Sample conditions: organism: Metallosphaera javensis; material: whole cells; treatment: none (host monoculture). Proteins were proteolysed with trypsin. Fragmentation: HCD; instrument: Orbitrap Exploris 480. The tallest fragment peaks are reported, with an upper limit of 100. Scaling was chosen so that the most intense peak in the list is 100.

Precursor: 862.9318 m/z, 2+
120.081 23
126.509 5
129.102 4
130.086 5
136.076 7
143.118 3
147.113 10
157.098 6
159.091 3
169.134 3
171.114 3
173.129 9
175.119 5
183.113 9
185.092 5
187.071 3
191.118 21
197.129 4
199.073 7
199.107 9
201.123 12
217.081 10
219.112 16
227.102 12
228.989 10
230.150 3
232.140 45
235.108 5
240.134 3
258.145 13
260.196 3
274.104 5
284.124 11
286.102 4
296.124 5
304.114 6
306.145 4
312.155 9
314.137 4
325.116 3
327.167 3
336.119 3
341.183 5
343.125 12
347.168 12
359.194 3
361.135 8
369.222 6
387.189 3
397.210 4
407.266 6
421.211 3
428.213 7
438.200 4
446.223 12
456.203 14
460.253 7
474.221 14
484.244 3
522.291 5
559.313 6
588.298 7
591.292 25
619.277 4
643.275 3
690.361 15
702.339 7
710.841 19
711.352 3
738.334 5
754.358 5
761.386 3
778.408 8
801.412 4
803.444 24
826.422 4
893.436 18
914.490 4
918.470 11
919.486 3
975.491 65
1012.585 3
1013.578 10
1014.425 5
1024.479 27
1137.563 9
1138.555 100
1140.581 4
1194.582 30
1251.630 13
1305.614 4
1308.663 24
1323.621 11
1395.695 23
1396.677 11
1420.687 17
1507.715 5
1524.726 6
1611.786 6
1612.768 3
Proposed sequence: ISESGIYGDLVMIDGR [secure, 99%]
Modified residues: none
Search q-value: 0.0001
Measured neutral mass: 1723.849 Da
Order not shown by the fragments: none
Assignments: y1 (175.119), y2 (232.140), y3 (347.168), y4 (460.253), y5 (591.292), y6 (690.361), y7 (803.444), y8 (918.470), y9 (975.491), y10 (1138.555), y11 (1251.630), y12 (1308.663), y13 (1395.695), y14 (1524.726), y15 (1611.786), b2 (201.123), b5 (474.221), y14-17 (1507.715), y14-17^2+ (754.358), b2-18 (183.113), b3-18 (312.155), a2 (173.129), a5 (446.223), internal GI-28 (143.118), internal GI (171.114), internal SE-18 (199.073), internal SE (217.081), internal SGI-18 (240.134), internal SGI (258.145), internal ESG (274.104), internal SES-18 (286.102), internal SES (304.114), internal YGD (336.119), internal SESG (361.135), internal ESGI (387.189), internal SGIY (421.211), imm(Y) (136.076)
Likely co-fragmented peptide: AFSPEGLMDQQDFLK (2+), giving y1 (147.113), b2 (219.112), y2 (260.196), b3 (306.145), y3 (407.266), y4 (522.291), y6 (778.408), y7 (893.436), y8 (1024.479), y9 (1137.563), y10 (1194.582), y11 (1323.621), y12 (1420.687)